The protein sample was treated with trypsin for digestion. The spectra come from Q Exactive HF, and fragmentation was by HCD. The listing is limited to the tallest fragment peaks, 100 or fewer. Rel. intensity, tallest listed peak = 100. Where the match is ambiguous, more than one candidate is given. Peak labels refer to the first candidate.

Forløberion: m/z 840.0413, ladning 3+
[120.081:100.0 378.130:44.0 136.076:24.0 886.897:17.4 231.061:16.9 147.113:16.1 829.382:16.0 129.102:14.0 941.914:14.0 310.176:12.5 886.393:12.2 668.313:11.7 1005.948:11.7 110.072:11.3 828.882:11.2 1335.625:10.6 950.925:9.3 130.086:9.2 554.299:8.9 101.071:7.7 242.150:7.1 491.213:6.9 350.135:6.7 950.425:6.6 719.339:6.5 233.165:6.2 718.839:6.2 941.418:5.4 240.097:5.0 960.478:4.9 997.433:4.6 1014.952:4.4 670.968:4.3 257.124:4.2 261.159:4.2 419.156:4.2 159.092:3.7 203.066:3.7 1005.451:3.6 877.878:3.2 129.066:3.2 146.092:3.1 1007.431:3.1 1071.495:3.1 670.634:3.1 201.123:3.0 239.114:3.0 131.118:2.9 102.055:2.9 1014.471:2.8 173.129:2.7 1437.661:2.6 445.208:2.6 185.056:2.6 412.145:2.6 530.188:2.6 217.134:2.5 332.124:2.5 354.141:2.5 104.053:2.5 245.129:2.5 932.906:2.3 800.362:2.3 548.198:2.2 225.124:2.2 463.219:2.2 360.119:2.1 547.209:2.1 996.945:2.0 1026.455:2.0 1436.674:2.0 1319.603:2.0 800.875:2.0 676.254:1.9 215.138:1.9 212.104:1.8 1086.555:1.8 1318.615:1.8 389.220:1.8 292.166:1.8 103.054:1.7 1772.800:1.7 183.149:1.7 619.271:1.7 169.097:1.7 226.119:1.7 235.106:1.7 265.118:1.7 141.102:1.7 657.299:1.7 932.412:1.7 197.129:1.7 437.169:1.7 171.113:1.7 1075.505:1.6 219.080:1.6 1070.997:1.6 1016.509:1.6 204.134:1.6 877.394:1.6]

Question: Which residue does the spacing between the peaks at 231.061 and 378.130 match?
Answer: The gap equals 147.069 and corresponds to phenylalanine (F), which has a residue mass of 147.068.

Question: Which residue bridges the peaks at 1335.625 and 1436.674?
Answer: It works out to 101.049, which fits threonine (T) (residue mass 101.048).

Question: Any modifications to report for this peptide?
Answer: Yes, record deamidation on N7.

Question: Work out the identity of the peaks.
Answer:
101.071  Q immonium
120.081  F immonium
129.102  y1-18
130.086  y1-17
136.076  Y immonium
147.113  y1
203.066  a2
217.134  int(PF-28)
231.061  b2
233.165  int(FL-28)
242.150  int(LQ)
245.129  int(PF)
257.124  int(QQ)
261.159  int(FL)
265.118  int(YT)
292.166  y2-18
310.176  y2
350.135  a3
360.119  b3-18
378.130  b3
389.220  int(FLQ)
437.169  int(N(+0.98)GYT)
463.219  a4
491.213  b4
554.299  y4
619.271  b5
668.313  y10^2
718.839  y11^2
719.339  y11^2 iso1
800.362  y12^2
828.882  y13^2
829.382  y13^2 iso1
877.394  y14-18^2
877.878  y14-17^2
886.393  y14^2
886.897  y14^2 iso1
941.418  y15-18^2
941.914  y15-17^2
950.425  y15^2
950.925  y15^2 iso1
960.478  y7
1005.451  y16-18^2
1005.948  y16-17^2
1070.997  y17^2
1071.495  y17^2 iso1
1075.505  y8
1335.625  y10
1436.674  y11

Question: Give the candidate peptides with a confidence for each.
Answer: DDFLQQN(+0.98)GYTPYDRFCPFYK [98%]